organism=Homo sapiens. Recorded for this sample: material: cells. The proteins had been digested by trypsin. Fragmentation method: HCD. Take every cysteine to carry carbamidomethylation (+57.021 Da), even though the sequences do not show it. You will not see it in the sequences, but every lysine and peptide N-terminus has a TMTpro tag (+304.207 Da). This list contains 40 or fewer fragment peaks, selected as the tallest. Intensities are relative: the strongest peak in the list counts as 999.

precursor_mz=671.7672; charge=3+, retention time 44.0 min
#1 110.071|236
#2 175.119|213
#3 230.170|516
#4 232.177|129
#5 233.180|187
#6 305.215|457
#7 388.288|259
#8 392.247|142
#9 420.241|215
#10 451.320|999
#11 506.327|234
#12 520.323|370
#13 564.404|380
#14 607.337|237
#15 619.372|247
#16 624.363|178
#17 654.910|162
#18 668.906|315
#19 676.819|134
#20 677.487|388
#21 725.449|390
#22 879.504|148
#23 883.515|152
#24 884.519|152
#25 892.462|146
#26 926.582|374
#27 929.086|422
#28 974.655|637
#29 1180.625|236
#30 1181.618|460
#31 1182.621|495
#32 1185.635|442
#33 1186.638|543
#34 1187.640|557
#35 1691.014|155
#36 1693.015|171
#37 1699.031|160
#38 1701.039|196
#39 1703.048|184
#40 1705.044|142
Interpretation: SSQKPTVLIK (near certain)
PTMs: only the fixed ones
Elemental formula: C73[13C]21H164N16[15N]6O24
Calculated monoisotopic mass: 2012.2815 Da
Error: -0.9 ppm
Share of listed intensity explained: 38%
Bonds covered: 7 of 9
Protein: Cytoplasmic dynein 2 intermediate chain 2 (DYNC2I2, Q96EX3)
Location: 468-477
Taxon: Homo sapiens
Assignments:
cleaved tag	305.215
b1	392.247
y1	451.320
b4++	520.323
y2	564.404
b3	607.337
b6++	619.372
b7++	668.906
y3	677.487
b8++	725.449
y6	974.655